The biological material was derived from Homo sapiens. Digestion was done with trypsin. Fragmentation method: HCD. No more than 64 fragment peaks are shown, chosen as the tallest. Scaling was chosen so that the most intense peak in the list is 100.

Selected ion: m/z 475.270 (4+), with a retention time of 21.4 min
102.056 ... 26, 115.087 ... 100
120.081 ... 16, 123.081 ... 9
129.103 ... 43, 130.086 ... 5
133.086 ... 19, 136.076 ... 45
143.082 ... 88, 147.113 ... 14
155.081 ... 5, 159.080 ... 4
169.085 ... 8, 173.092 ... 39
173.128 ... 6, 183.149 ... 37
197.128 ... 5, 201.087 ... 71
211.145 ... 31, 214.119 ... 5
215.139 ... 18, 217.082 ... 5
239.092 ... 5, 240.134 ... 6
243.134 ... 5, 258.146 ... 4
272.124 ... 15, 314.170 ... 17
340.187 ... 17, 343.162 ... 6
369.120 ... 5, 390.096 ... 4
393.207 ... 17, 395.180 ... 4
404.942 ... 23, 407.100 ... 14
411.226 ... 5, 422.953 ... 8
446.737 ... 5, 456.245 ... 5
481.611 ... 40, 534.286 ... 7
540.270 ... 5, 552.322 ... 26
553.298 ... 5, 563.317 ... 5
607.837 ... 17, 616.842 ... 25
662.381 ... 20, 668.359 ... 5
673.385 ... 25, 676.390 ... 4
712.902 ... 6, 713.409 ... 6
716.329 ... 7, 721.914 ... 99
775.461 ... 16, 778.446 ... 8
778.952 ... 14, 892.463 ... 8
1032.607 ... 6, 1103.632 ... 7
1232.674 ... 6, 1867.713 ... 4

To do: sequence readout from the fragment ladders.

For the precursor at m/z 475.270 in charge state 4+, the neutral mass is 1897.051 Da.

From the C-terminus, the y series, with water plus one proton (19.018) as its origin:
y1 147.113: +128.095 = K
y? 534.286: +387.173 = an unassigned stretch
y? 662.381: +128.095 = K
y? 775.461: +113.080 = L/I
y? 1032.607: +257.146 = a gap (could be E + K, or R + T, in either order)
y? 1103.632: +71.025 = A
y? 1232.674: +129.042 = E
Beyond the last y ion, up to the whole peptide (MH+): 665.38 = an unassigned stretch

Starting from a proton (1.007), the b series reads from the N-terminus:
b2 143.082: +142.075 = maybe A + A
b3 214.119: +71.037 = A
b4 343.162: +129.043 = E
b5 456.245: +113.083 = L/I
b6 553.298: +97.053 = P

From b 553.298, y 1232.674 and the neutral mass: 113.09 = L/I

Together the steps give [142.075]AELPLEA[257.146]LK[387.173]K, with each open stretch written as its mass. Any L could be I.

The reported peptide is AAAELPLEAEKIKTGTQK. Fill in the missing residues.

AA accounts for the 142.075 gap (calc. 142.074).
EK accounts for the 257.146 gap (calc. 257.138).
TGTQ accounts for the 387.173 gap (calc. 387.175).
Calculated mass 1897.052 Da; observed 1897.051 Da.

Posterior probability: 0.99
Peaks accounted for: 147.113 y1, 534.286 y5, 662.381 y6, 775.461 y7, 1032.607 y9, 1103.632 y10, 552.322 y10^2+, 1232.674 y11, 616.842 y11^2+, 673.385 y12^2+, 721.914 y13^2+, 481.611 y13^3+, 778.446 y14^2+, 143.082 b2, 214.119 b3, 343.162 b4, 456.245 b5, 553.298 b6, 129.103 y1-18, 130.086 y1-17, 258.146 y2-17, 607.837 y11-18^2+, 712.902 y13-18^2+, 713.409 y13-17^2+, 115.087 a2, 173.092 int(AE-28), 183.149 int(LP-28), 201.087 int(AE), 211.145 int(LP), 215.139 int(EL-28), 243.134 int(EL), 272.124 int(AAE), 314.170 int(AEL), 340.187 int(ELP), 411.226 int(AELP), 668.359 int(PLEAEK), 102.056 immonium E